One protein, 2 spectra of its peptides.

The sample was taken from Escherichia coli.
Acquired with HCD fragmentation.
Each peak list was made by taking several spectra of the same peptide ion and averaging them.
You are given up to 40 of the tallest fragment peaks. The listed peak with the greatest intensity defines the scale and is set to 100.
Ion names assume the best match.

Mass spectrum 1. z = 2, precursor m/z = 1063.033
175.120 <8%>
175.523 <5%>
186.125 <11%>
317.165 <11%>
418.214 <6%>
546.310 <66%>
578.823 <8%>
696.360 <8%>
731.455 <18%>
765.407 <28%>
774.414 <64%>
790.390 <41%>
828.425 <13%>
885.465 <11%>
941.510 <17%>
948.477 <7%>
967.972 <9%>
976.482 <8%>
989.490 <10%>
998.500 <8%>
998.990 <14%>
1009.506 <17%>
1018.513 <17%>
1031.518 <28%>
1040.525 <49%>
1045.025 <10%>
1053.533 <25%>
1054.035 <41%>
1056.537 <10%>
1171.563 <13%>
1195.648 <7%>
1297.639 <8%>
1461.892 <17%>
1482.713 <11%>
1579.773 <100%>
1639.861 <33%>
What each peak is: y1 (175.12), y7 (828.43), y8 (941.51), y9 (1056.54), y10 (1171.56), y13 (1482.71), y14 (1579.77), y14^2 (790.39), y18^2 (998.99), b4 (418.21), b5 (546.31), parent-H2O^2 (1054.04), internal GK (186.13), internal MGK (317.17)
Possible peptides:
1. KTMGKPPVDDDIPAEEQVR, probability 0.99

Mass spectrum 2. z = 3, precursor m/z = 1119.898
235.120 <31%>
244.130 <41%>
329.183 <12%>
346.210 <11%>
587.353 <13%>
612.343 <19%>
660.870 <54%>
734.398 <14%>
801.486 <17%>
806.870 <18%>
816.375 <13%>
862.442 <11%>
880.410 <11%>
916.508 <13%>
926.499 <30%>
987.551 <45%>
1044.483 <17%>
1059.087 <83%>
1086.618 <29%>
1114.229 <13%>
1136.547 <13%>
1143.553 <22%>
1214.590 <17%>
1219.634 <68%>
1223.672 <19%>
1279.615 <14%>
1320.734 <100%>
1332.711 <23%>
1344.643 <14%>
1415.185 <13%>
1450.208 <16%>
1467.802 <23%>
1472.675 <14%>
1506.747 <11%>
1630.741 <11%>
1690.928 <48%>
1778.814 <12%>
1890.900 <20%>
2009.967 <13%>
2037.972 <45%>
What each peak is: y3 (346.21), y6 (587.35), y8 (801.49), y9 (916.51), y10 (987.55), y11 (1086.62), y12 (1223.67), y12^2 (612.34), y13 (1320.73), y13^2 (660.87), y14 (1467.80), y14^2 (734.40), b8 (1044.48), b9 (1143.55), b10 (1214.59), b12 (1472.68), b14 (1630.74), b16 (1890.90), b17 (2037.97), b19^2 (1136.55), b26^2 (1450.21), b27^2 (1506.75), y3-NH3 (329.18), b14-H2O^2 (806.87), b15-H2O^2 (880.41), a17 (2009.97), parent-NH3^3 (1114.23), internal PH (235.12)
Possible peptides:
1. LFDRYYGEVAEEGTFLFPHVADTLGALQAK, probability 0.99

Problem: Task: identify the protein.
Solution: Phosphoglycolate phosphatase (gph, P32662).

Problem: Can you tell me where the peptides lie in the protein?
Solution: KTMGKPPVDDDIPAEEQVR (74-92), LFDRYYGEVAEEGTFLFPHVADTLGALQAK (97-126).

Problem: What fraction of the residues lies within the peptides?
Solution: 49/252 residues (19%).